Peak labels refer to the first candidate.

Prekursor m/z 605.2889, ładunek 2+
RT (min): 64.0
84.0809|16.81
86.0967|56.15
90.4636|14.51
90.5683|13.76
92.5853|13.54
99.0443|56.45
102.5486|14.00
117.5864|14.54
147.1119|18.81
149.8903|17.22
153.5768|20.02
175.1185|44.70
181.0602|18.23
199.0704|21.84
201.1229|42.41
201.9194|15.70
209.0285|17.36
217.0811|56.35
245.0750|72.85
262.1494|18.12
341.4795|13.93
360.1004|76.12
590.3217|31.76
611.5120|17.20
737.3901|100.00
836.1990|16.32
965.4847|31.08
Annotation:
737.3901,y6
360.1004,b3
245.0750,b2
217.0811,a2
86.0967,immonium L/I
175.1185,y1
201.1229,int IS
590.3217,y5
262.1494,y2
Matches:
1. DEDIFNTISR (near certain)
Molecular formula: C51H80N14O20; Theoretical neutral mass: 1208.5673 Da; Error: -3.4 ppm; Matched intensity: 59%; Backbone bonds with an ion: 6 of 9; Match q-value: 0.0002; Observed mass: 1208.563 Da; Residues the ladder does not order: D1-E2, N6-I8

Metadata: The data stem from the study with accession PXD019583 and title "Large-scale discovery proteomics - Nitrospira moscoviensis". Sample source (organism): Nitrospira moscoviensis. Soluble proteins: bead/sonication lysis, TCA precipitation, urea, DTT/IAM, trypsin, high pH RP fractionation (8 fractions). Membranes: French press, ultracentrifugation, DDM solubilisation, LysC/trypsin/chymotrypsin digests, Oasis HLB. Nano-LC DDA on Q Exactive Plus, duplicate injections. Conditions of this sample: run type: fraction series; strain: M-1; genome: NZ_CP011801.1; material: cells; medium: NOB mineral salts medium with nitrite; setting: membrane bioreactor, steady state; extract: soluble protein fraction, high pH reversed-phase fractionated; fraction: high pH fraction 2. Digestion of the proteins employed trypsin.